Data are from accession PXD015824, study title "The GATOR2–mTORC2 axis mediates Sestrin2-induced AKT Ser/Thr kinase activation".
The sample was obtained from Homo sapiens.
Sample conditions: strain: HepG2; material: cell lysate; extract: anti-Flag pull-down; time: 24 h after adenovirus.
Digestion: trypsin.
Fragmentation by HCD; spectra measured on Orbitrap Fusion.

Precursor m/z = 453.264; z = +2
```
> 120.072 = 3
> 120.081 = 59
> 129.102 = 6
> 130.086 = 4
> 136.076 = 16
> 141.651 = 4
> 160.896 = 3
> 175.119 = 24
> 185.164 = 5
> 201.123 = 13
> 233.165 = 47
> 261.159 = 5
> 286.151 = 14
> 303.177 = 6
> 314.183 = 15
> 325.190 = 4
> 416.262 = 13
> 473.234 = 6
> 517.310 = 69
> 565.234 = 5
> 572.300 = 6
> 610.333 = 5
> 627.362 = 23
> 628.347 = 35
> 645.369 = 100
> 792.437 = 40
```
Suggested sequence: LFQTIQR (confidence 0.99)
Modified residues: none
Formula: C41H68N12O11
Calculated monoisotopic mass: 904.5131 Da
Matched intensity: 85%
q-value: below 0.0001
Protein: Protein furry homolog-like (FRYL, O94915)
Protein positions: 2713-2719
Residues the ladder does not order: none
Fragment assignments:
```
> 120.072 = 3 <?>
> 120.081 = 59 <Imm-F>
> 129.102 = 6 <?>
> 130.086 = 4 <?>
> 136.076 = 16 <?>
> 141.651 = 4 <?>
> 160.896 = 3 <?>
> 175.119 = 24 <y1>
> 185.164 = 5 <?>
> 201.123 = 13 <?>
> 233.165 = 47 <a2>
> 261.159 = 5 <b2>
> 286.151 = 14 <y2-NH3>
> 303.177 = 6 <y2>
> 314.183 = 15 <y5-H2O(2+)>
> 325.190 = 4 <?>
> 416.262 = 13 <y3>
> 473.234 = 6 <?>
> 517.310 = 69 <y4>
> 565.234 = 5 <?>
> 572.300 = 6 <?>
> 610.333 = 5 <?>
> 627.362 = 23 <y5-H2O>
> 628.347 = 35 <y5-NH3>
> 645.369 = 100 <y5>
> 792.437 = 40 <y6>
```